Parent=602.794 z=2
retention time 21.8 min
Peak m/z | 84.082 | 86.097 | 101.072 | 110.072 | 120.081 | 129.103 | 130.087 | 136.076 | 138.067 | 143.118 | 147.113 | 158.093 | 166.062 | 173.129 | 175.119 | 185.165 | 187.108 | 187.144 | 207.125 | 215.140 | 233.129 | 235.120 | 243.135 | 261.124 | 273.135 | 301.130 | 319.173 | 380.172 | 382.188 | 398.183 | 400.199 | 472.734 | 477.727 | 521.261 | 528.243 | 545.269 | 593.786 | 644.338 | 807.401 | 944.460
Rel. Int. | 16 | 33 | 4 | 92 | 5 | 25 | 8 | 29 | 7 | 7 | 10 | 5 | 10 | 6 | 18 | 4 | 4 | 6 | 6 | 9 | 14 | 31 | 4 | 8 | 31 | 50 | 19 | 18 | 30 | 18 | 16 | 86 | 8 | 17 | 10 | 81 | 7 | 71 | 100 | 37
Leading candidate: YPHYVPEGSR
Posterior probability: 99%
PTMs: none; Matched intensity: 80%; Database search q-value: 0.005; Precursor neutral mass: 1203.573 Da; Residues whose order the peaks leave open: P6-E7, G8-S9
Annotation: 110.072 -> imm H | 136.076 -> imm Y | 158.093 -> y1-NH3 | 175.119 -> y1 | 207.125 -> internal PH-CO | 233.129 -> a2 | 235.120 -> internal PH | 261.124 -> b2 | 273.135 -> y5²⁺ | 301.130 -> internal HY | 319.173 -> y3 | 380.172 -> b3-H2O | 398.183 -> b3 | 400.199 -> internal HYV | 472.734 -> y8²⁺ | 521.261 -> y9²⁺ | 528.243 -> y5-NH3 | 545.269 -> y5 | 593.786 -> prec-H2O²⁺ | 644.338 -> y6 | 807.401 -> y7 | 944.460 -> y8

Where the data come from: The study asks how complete ammonia oxidizers (comammox Nitrospira), ammonia-oxidizing bacteria and archaea contribute to nitrification in oligotrophic carbonate-rock groundwater with different ammonium and oxygen levels. Metaproteomics of filtered groundwater biomass from four wells (oxic and oxygen-deficient aquifers) was used to confirm in situ expression of nitrification proteins, alongside qPCR, amplicon, metagenomic and 15N-incubation data. Sample details: material: groundwater filter biomass (0.2 µm); setting: karstic carbonate rock aquifer groundwater; extract: phenol-chloroform protein extract, in-gel tryptic digest. Proteins were cut into peptides with trypsin. Fragmentation was carried out by HCD, with Q Exactive HF as the instrument.